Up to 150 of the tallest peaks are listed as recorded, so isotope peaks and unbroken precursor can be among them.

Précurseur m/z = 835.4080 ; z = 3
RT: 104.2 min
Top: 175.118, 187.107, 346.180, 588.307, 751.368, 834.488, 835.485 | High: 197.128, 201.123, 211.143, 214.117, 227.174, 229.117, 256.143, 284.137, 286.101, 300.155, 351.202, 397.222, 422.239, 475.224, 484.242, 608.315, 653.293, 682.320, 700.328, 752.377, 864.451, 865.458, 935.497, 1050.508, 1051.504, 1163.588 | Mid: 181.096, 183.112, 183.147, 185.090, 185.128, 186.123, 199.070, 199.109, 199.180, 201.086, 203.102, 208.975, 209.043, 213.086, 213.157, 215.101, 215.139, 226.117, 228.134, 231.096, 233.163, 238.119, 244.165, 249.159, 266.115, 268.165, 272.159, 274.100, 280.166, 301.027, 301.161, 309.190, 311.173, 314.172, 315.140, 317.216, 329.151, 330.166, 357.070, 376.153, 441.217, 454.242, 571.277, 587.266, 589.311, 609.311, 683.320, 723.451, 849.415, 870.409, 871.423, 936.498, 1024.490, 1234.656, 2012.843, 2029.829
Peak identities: y1 +R (175.118) | y3 +GN (346.180) | y4 +E (475.224) | y4(2+) (238.119) | y5 +L (588.307) | y6 +Y (751.368) | y7 +L (864.451) | y8 +A (935.497) | y9 +D (1050.508) | y10 +L (1163.588) | y11 +A (1234.656) | b6 (700.328) | y3-NH3 (329.151) | y5-NH3 (571.277) | b3-H2O (286.101) | b6-H2O (682.320) | int LGP (268.165) | int SAL (272.159) | int ALD (300.155) | int TVE (330.166) | int PWL (397.222) | int PWLG (454.242) | int ALD+i (301.161) | y5+i (589.311) | b6-H2O+i (683.320) | y6+i (752.377) | y7+i (865.458) | y8+i (936.498) | y9+i (1051.504)
Proposed sequence: SSEPWLGPTVESALDALYLEGNR, very strong
Molecular formula: C111H170N28O38; Calculated monoisotopic mass: 2503.2231 Da; Error: -8.3 ppm; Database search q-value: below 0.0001; Protein: Ferrochelatase (hemH, A0A0K2GAC0); Species: Nitrospira moscoviensis; Measured neutral mass: 2503.202 Da

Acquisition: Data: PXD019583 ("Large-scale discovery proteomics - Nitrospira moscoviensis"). Sampled organism(s): Nitrospira moscoviensis. Experimental condition: run type: fraction series; strain: M-1; genome: NZ_CP011801.1; material: cells; medium: NOB mineral salts medium with nitrite; setting: membrane bioreactor, steady state; extract: soluble protein fraction, high pH reversed-phase fractionated; fraction: high pH fraction 6. Cleaved with trypsin. Recorded on Q Exactive.